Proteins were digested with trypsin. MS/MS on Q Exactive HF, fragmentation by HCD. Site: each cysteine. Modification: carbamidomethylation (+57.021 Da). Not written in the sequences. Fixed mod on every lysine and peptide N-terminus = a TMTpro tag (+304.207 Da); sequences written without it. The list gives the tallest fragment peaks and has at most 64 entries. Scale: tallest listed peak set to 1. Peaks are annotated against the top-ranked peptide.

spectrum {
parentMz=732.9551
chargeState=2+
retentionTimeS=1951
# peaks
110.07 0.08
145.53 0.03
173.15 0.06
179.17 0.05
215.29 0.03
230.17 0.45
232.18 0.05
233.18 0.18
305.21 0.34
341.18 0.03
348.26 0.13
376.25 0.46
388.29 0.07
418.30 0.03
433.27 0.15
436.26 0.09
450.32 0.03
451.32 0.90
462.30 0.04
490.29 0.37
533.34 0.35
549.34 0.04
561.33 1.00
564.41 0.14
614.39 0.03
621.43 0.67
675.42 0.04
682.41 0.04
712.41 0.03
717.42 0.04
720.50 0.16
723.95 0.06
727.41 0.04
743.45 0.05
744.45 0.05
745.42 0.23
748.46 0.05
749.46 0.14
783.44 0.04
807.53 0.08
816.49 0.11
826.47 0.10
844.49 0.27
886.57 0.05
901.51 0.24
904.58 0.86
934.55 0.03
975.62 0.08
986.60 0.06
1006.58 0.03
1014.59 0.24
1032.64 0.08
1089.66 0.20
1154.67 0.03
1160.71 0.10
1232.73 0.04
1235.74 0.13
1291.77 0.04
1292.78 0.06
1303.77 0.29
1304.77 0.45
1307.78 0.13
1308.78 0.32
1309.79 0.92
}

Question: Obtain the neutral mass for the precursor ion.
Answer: The expression (m/z − 1.00728) × 2 evaluates to 1463.896 Da.

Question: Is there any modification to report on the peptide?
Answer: No, nothing to report.

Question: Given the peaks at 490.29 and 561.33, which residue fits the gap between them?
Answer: The two peaks differ by 71.04; this matches alanine (A), residue mass 71.04.

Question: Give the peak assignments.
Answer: b4 = 561.33, y1 = 451.32, y6 = 904.58, y3 = 621.43, b1 = 376.25, b3 = 490.29, a4 = 533.34, whole tag = 305.21, b7 = 844.49, b8 = 901.51, b9 = 1014.59, b6 = 745.42, y9 = 1089.66, y4 = 720.50, b2 = 433.27, y2 = 564.41, a1 = 348.26, a7 = 816.49, b7-H2O = 826.47, y8 = 1032.64, y7 = 975.62, y5 = 807.53, prec-H2O²⁺ = 723.95, a9 = 986.60, y6-H2O = 886.57, a6 = 717.42, b6-H2O = 727.41, a3 = 462.30, int. PSVG = 341.18

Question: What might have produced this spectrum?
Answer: {"AGGAPSVGIK": "firm"}